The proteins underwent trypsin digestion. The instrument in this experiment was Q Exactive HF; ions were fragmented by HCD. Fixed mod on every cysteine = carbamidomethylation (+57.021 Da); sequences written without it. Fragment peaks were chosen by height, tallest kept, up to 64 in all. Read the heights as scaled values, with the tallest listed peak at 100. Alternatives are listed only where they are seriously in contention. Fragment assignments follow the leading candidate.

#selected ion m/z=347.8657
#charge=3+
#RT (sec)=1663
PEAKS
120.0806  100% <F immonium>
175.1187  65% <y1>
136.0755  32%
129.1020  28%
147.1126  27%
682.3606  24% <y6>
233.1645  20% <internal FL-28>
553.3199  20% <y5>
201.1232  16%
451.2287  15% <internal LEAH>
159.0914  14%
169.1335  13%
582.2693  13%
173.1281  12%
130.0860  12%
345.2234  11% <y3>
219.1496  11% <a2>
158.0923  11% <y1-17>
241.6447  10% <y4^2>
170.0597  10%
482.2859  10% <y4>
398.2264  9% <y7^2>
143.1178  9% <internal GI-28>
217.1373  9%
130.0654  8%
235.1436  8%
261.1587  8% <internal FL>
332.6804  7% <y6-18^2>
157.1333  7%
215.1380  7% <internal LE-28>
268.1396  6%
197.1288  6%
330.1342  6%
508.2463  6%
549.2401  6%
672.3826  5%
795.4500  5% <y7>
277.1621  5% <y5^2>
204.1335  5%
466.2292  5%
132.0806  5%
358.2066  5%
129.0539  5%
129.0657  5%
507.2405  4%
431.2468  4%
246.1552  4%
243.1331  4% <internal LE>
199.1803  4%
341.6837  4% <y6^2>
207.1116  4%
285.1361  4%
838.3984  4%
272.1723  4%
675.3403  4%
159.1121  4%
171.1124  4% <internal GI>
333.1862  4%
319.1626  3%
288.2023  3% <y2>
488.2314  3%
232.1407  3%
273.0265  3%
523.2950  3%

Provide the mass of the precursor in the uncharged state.
Using (m/z − 1.00728) × 3, the mass is 1040.575 Da.

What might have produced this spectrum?
#1 VFLEAHGIR | very high

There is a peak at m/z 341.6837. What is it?
The peak at m/z 341.6837 is assigned to y6^2, which represents the last 6 residues (EAHGIR), charge 2+.

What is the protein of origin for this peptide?
Carboxypeptidase A1 (CPA1, P09954), residues 77 to 85 (shared; other genes: 1).

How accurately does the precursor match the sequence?
The theoretical value, m/z 347.8662, yields a relative error of -1.4 ppm.

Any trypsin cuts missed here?
Missed cleavages: none.